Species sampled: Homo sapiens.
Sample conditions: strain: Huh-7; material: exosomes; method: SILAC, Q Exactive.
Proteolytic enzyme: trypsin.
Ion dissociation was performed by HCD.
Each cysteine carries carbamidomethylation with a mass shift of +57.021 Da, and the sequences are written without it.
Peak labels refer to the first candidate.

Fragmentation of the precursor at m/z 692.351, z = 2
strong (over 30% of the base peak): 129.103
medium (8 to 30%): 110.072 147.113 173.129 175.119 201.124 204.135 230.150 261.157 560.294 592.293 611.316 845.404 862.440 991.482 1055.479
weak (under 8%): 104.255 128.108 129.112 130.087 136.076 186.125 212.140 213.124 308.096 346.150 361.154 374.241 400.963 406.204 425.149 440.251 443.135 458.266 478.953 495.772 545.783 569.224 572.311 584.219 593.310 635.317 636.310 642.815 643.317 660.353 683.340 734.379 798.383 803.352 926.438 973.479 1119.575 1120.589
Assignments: y1-H2O 129.103; y1-NH3 130.087; immonium Y 136.076; y1 147.113; a2 173.129; y2-H2O 186.125; b2 201.124; y2 204.135; y3 261.157; y4 374.241; YNM[+15.9949] internal 425.149; b4-H2O 440.251; b4 458.266; y10-CH4SO++ 560.294; y10++ 592.293; y6 635.317; y11++ 642.815; y11++ isotope 643.317; precursor-CH4SO++ 660.353; precursor-H2O++ 683.340; y7-CH4SO 734.379; y7 798.383; b7-H2O 845.404; y8-CH4SO 862.440; y8 926.438; y9-CH4SO 991.482; y9 1055.479; y10-CH4SO 1119.575
What it could be:
1) VTKEQYNM[+15.9949]LGGK, secure, 99%
Modifications: oxidation on M8
Calculated monoisotopic mass: 1382.6864 Da
Protein: Desmoglein-1 (DSG1, Q02413)
Protein's organism: Homo sapiens
Stretches of unproven order: N7-M8